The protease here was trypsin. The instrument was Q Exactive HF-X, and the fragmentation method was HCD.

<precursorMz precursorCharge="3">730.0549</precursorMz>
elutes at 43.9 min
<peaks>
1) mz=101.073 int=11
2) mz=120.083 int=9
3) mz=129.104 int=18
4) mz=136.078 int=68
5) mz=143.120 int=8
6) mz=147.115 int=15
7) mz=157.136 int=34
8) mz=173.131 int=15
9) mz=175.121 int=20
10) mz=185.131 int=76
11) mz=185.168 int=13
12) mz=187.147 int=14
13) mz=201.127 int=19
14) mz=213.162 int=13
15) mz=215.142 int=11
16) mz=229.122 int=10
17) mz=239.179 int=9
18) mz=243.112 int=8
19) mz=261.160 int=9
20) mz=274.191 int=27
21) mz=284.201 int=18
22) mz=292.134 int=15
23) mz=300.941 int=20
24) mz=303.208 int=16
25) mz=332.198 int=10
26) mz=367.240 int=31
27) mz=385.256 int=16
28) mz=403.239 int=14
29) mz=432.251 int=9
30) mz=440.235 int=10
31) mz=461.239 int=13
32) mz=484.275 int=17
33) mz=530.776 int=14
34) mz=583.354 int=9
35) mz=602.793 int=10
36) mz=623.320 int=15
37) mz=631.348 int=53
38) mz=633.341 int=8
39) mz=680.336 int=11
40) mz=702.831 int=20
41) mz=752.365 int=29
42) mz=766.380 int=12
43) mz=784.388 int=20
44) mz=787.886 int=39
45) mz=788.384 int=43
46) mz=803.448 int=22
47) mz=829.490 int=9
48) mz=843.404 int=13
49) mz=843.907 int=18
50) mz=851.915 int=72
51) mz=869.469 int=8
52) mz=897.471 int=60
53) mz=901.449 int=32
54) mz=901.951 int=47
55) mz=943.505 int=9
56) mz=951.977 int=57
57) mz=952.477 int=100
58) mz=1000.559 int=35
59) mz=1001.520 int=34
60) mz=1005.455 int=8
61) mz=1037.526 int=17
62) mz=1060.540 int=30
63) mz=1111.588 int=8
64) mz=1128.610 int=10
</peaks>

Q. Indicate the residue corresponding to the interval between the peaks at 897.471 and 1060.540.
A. That is a gap of 163.069, so it matches tyrosine (Y) (residue mass 163.063).

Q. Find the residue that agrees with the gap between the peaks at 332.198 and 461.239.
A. Subtraction gives 129.041, which matches the residue mass of glutamate (E) (129.043).

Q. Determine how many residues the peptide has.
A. It has 20 residues.

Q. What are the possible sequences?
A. RPVC[Carbamidomethyl]SPSLYQGNVVGLEANK (secure)

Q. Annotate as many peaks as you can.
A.
mz,ion
147.115,y1
261.160,y2
332.198,y3
461.239,y4
631.348,y6
829.490,y8
1000.559,y10
1128.610,y11
784.388,b7
897.471,b8
1060.540,b9
530.776,b9++
623.320,b11++
680.336,b12++
129.104,y1-H2O
1111.588,y11-NH3
766.380,b7-H2O
440.235,b8-H2O++
101.073,imm Q
136.078,imm Y